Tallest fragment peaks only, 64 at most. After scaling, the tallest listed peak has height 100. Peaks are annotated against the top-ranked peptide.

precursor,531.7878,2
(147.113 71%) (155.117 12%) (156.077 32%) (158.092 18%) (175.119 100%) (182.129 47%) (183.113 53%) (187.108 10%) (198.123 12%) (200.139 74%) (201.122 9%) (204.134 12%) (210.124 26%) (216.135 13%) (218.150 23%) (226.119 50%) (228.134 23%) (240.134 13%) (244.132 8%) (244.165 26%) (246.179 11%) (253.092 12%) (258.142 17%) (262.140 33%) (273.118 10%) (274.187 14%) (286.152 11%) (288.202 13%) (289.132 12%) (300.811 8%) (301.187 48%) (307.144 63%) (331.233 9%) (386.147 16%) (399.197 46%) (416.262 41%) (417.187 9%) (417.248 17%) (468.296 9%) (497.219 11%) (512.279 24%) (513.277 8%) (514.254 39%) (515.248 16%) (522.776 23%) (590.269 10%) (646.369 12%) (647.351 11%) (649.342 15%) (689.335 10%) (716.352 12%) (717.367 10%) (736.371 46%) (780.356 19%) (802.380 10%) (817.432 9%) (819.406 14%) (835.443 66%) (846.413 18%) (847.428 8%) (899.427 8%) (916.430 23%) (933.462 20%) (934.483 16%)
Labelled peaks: y1 = 147.11; y2 = 262.14; y3 = 399.20; y4 = 512.28; y5 = 649.34; y6 = 736.37; y7 = 835.44; b2 = 228.13; y2-H2O = 244.13; y7-H2O = 817.43; b2-H2O = 210.12; b6-H2O = 646.37; b6-NH3 = 647.35; b8-NH3 = 899.43; a2 = 200.14; precursor-H2O++ = 522.78
Best candidate: QVVSHLHDK (confidence 0.99)
Mods: none
Theoretical neutral mass: 1061.5618 Da
Error: -0.7 ppm
Intensity explained: 33%
Bonds covered: 7 of 8
Neutral mass: 1061.561 Da
Residues whose order the peaks leave open: Q1-V2

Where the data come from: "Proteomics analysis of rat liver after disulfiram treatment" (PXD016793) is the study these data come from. Organism of origin: Rattus norvegicus. Experimental condition: strain: Sprague-Dawley; material: liver; treatment: none (standard diet alone); dose: 0 mg/kg body weight; medium: standard diet; time: 12 weeks. The digesting enzyme was trypsin. Instrument: Q Exactive, HCD.